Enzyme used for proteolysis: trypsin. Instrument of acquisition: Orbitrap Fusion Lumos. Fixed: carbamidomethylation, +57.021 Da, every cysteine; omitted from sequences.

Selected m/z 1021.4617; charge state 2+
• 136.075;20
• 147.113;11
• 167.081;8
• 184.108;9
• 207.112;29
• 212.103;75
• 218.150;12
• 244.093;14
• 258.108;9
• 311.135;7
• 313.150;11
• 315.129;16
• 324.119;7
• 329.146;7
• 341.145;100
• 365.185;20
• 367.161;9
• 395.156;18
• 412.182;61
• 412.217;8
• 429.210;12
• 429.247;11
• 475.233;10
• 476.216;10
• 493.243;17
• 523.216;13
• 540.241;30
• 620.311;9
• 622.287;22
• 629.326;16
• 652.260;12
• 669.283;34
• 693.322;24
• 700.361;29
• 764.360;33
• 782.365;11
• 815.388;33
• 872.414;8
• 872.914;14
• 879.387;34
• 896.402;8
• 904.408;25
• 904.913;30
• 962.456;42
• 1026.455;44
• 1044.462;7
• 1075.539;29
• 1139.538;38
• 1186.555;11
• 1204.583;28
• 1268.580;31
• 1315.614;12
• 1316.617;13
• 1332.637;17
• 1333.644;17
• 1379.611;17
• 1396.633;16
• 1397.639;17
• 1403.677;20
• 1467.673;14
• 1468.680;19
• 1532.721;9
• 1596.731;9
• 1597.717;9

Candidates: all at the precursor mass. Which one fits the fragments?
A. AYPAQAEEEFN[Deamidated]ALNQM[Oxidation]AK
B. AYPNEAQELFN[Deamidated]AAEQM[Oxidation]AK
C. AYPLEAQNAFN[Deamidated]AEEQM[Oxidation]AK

The answer is B, AYPNEAQELFN[Deamidated]AAEQM[Oxidation]AK.

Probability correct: 0.99
Identified fragments:
136.075	Y immonium
147.113	y1
207.112	a2
218.150	y2
258.108	int. N[Deamidated]AA
311.135	int. EAQ-H2O
315.129	int. NEA
329.146	int. EAQ
341.145	int. PNE
365.185	y3
412.182	int. PNEA
429.247	y4-CH4SO
475.233	y4-H2O
476.216	y4-NH3
493.243	y4
540.241	int. PNEAQ
622.287	y5
629.326	y6-CH4SO
669.283	int. PNEAQE
693.322	y6
700.361	y7-CH4SO
764.360	y7
815.388	y8-CH4SO
872.414	y16-CH4SO^2
872.914	y16-CH4SO^2+i
879.387	y8
904.408	y16^2
904.913	y16^2+i
962.456	y9-CH4SO
1026.455	y9
1075.539	y10-CH4SO
1139.538	y10
1204.583	y11-CH4SO
1268.580	y11
1332.637	y12-CH4SO
1333.644	y12-CH4SO+i
1379.611	y12-NH3
1396.633	y12
1397.639	y12+i
1403.677	y13-CH4SO
1467.673	y13
1468.680	y13+i
1532.721	y14-CH4SO
1596.731	y14